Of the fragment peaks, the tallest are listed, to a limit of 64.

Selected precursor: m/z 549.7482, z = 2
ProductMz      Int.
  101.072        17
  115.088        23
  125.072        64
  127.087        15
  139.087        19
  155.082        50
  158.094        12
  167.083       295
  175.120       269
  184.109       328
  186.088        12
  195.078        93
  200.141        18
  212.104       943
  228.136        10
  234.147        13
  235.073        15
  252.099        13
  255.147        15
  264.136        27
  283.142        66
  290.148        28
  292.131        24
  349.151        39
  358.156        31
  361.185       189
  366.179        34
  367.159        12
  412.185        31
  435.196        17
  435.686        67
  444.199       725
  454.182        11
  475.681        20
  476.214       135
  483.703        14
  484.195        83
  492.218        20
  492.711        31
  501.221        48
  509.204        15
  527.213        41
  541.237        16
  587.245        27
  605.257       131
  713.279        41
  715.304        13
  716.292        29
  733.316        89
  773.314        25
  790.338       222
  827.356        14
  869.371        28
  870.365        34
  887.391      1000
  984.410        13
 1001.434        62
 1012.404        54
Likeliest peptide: PNPGQEDADR
Estimated confidence: 99%
Theoretical neutral mass: 1097.4738 Da | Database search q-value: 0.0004 | Source protein: Cartilage oligomeric matrix protein (COMP, P49747) | Position in protein: 488-497 | Residues whose order the peaks leave open: none
Identified fragments: 175.120 = y1 | 290.148 = y2 | 361.185 = y3 | 476.214 = y4 | 605.257 = y5 | 733.316 = y6 | 367.159 = y6(2+) | 790.338 = y7 | 887.391 = y8 | 444.199 = y8(2+) | 1001.434 = y9 | 501.221 = y9(2+) | 212.104 = b2 | 366.179 = b4 | 158.094 = y1-NH3 | 587.245 = y5-H2O | 715.304 = y6-H2O | 716.292 = y6-NH3 | 358.156 = y6-H2O(2+) | 773.314 = y7-NH3 | 870.365 = y8-NH3 | 435.196 = y8-H2O(2+) | 435.686 = y8-NH3(2+) | 984.410 = y9-NH3 | 492.218 = y9-H2O(2+) | 492.711 = y9-NH3(2+) | 195.078 = b2-NH3 | 292.131 = b3-NH3 | 349.151 = b4-NH3 | 184.109 = a2 | 541.237 = prec-NH3(2+) | 127.087 = int PG-CO | 155.082 = int PG | 186.088 = int GQ | 283.142 = int PGQ | 412.185 = int PGQE | 527.213 = int PGQED | 101.072 = immonium Q

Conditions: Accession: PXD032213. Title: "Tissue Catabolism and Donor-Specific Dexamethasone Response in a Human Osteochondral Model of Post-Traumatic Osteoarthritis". Organism(s): Homo sapiens. The sample: material: explant culture medium; clinical group: normal (Collins grade 0-1); treatment: mechanical injury + TNF-alpha/IL-6/sIL-6R; dose: 60% strain impact; 25 ng/mL TNF-alpha + 50 ng/mL IL-6 + 250 ng/mL sIL-6R; time: pooled medium days 3-21; medium: low-glucose phenol red-free DMEM. Enzyme used for proteolysis: trypsin. Data were collected with HCD fragmentation on Q Exactive HF-X.